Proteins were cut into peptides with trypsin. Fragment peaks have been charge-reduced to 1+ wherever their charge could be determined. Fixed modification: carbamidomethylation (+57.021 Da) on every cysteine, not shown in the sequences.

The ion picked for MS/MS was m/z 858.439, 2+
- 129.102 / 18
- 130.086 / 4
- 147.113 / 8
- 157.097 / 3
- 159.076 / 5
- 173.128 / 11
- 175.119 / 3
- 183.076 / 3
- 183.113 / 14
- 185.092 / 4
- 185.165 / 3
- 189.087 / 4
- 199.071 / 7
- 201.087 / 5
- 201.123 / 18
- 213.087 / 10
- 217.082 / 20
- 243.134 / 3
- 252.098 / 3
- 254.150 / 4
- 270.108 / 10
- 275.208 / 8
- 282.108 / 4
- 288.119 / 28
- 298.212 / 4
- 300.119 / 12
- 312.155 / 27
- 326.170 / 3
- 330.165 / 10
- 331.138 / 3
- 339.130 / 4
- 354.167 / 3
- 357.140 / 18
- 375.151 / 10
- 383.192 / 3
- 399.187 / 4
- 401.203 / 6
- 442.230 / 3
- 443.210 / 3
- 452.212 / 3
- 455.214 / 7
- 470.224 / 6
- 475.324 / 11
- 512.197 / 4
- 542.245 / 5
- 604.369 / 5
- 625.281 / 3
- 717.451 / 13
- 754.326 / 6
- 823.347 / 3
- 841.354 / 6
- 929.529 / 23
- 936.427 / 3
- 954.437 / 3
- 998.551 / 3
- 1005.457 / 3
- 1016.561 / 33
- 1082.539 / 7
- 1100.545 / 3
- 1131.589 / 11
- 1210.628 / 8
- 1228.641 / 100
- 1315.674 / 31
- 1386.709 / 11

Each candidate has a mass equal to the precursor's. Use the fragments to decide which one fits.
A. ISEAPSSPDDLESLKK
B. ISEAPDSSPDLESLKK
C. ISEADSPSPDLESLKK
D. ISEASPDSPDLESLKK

Candidate D.

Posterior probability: 99%
Fragment matches:
129.102: y1-H2O
130.086: y1-NH3
147.113: y1
157.097: int. SP-CO
159.076: int. AS
173.128: a2
183.076: int. EA-H2O
183.113: b2-H2O
185.092: int. SP
189.087: int. SE-CO
199.071: int. SE-H2O
201.087: int. EA
201.123: b2
213.087: int. PD
217.082: int. SE
243.134: int. LE
270.108: int. SEA-H2O
275.208: y2
282.108: int. SPD-H2O
288.119: int. SEA
300.119: int. SPD
312.155: b3-H2O
326.170: int. PDL
330.165: b3
375.151: int. SEAS
383.192: b4-H2O
401.203: b4
455.214: int. PDLE
470.224: b5-H2O
475.324: y4
512.197: int. PDSPD
542.245: int. PDLES
604.369: y5
625.281: int. PDSPDL
717.451: y6
929.529: y8
998.551: y9-H2O
1016.561: y9
1131.589: y10
1210.628: y11-H2O
1228.641: y11
1315.674: y12
1386.709: y13